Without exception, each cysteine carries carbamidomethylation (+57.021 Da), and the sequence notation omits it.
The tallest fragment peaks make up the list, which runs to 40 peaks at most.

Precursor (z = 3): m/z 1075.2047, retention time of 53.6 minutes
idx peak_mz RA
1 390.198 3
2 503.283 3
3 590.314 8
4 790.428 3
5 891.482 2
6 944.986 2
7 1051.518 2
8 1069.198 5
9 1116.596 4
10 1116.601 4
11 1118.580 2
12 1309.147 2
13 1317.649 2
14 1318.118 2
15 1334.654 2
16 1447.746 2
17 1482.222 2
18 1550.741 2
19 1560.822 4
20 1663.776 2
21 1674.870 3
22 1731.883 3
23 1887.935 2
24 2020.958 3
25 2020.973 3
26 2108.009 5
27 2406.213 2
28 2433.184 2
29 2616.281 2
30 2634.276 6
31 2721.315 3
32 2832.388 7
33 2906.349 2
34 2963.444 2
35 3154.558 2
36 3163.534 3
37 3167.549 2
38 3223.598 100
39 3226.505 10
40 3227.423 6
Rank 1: TYKPETADVLTDLLNGSSDSPQTSISIENK
Conf.: 99%
Monoisotopic mass: 3222.5780 Da | Precursor mass error: +4.4 ppm | Intensity explained: 79% | Protein: Competence protein ComL (D1632_17930, A0A3M7L835) | Position in protein: 49-78 | Residues whose order the peaks leave open: T1-A7, D8-L10, T11-D12, S17-D19, P21-Q22, S24-I25, N29-K30
Interpreted peaks: precursor (3223.60), y5 (590.31), b25 (2634.28), precursor-H2O+++ (1069.20), b20 (2108.01), b14 (1560.82), y10 (1116.60), y3 (390.20), b19 (2020.97), y7 (790.43), b16 (1731.88), b15 (1674.87), y4 (503.28), b26 (2721.32), y8 (891.48), b25-H2O (2616.28), y16 (1663.78), b28 (2963.44), y23 (2433.18), b13 (1447.75), b12 (1334.65), b10 (1118.58), b25++ (1317.65), b25-NH3++ (1309.15), b18-H2O (1887.94), b28++ (1482.22)

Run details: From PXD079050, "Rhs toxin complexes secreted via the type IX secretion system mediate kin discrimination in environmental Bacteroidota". The sample was obtained from Chryseobacterium nematophagum. Conditions of this sample: material: culture supernatant (secreted proteins); time: overnight culture; extract: TCA precipitation. Proteins were digested with trypsin. Acquisition was done on timsTOF HT.